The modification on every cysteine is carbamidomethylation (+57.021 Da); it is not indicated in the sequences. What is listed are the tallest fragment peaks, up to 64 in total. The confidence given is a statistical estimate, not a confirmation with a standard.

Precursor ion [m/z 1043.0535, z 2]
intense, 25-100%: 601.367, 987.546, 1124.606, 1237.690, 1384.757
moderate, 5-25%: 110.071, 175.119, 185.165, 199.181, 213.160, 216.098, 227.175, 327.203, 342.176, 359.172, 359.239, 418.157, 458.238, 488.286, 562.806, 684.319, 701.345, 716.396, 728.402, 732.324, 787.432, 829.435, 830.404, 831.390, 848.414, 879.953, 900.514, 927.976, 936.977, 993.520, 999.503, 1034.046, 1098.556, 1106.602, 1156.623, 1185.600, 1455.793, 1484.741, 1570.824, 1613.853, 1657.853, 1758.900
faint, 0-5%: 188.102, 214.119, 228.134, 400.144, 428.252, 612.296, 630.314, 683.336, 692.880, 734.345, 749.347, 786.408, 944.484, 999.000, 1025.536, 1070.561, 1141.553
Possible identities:
1. VLNTSDAFLHSLADIEAIR | 99%
PTMs: none | Formula: C92H149N25O30 | Monoisotopic mass: 2084.0902 Da | Bond coverage: 17 of 18 | From protein: UDP-N-acetylmuramate--L-alanine ligase (murC, A0AAI8MPB9) | Position in protein: 202-220 | Protein's organism: Helicobacter cinaedi | Order taken from the database: A17-I18
Peak assignments: immonium H 110.071; y1 175.119; a2 185.165; int(NT-28) 188.102; b2 213.160; int(NT) 216.098; int(LN) 228.134; b3 327.203; y3 359.239; int(NTSD) 418.157; b4 428.252; y4 488.286; y10^2+ 562.806; y5 601.367; b6-18 612.296; b6 630.314; b7-18 683.336; b7-17 684.319; y12^2+ 692.880; b7 701.345; y6 716.396; y13^2+ 728.402; y7 787.432; y15^2+ 829.435; b8-18 830.404; b8-17 831.390; b8 848.414; y16^2+ 879.953; y8 900.514; y17-18^2+ 927.976; y17^2+ 936.977; y9 987.546; y18^2+ 993.520; precursor-18^2+ 1034.046; a10 1070.561; b10 1098.556; y10-18 1106.602; y10 1124.606; b11 1185.600; y11 1237.690; y12 1384.757; y13 1455.793; b14 1484.741; y14 1570.824; y15 1657.853; y16 1758.900

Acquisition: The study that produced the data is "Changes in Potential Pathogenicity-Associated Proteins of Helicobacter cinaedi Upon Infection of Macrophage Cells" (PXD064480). The sample was sourced from Helicobacter cinaedi CCUG 18818 = ATCC BAA-847. Sample conditions: strain: ATCC BAA-847. Peptides were produced with trypsin as the protease. Acquisition was done on Q Exactive HF.